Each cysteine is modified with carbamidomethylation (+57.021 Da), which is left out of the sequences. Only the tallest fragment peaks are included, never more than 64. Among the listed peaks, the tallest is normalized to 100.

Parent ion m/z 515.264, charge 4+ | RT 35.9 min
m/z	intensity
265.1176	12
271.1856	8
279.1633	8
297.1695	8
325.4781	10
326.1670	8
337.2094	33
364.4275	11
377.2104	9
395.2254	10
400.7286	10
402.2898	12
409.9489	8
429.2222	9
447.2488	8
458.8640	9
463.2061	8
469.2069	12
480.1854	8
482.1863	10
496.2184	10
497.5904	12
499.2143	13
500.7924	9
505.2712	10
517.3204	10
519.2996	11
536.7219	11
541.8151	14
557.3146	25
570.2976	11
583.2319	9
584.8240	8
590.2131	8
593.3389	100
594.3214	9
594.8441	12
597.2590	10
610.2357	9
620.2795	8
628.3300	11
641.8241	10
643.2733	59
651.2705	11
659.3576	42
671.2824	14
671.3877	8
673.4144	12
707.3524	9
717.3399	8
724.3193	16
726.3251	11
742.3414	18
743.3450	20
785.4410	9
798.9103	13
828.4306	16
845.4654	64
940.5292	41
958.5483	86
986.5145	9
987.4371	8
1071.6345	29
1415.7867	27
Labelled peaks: 673.4144 [y5] | 337.2094 [y5++] | 845.4654 [y7] | 958.5483 [y8] | 1071.6345 [y9] | 593.3389 [y10++] | 1415.7867 [y12] | 643.2733 [b7] | 742.3414 [b8] | 429.2222 [y3-NH3] | 557.3146 [y4-NH3] | 279.1633 [y4-NH3++] | 828.4306 [y7-NH3] | 940.5292 [y8-H2O] | 584.8240 [y10-NH3++] | 496.2184 [b6-H2O] | 499.2143 [int. PGQSE]
First choice: SGPGQSEVMNIIGDVKDRR
Match confidence: 90%
Modifications: none
Theoretical neutral mass: 2057.0324 Da
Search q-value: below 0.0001
Protein: Ribose-phosphate pyrophosphokinase (prs, B8GZV1)
Residues: 195-213
Taxon: Caulobacter vibrioides
Observed mass: 2057.027 Da
Residues whose order the peaks leave open: S1-E7, G13-D14, V15-R19

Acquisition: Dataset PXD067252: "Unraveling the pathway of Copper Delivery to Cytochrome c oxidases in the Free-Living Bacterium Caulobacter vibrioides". The material is from Caulobacter vibrioides NA1000. Digested with trypsin. Spectra from timsTOF Pro.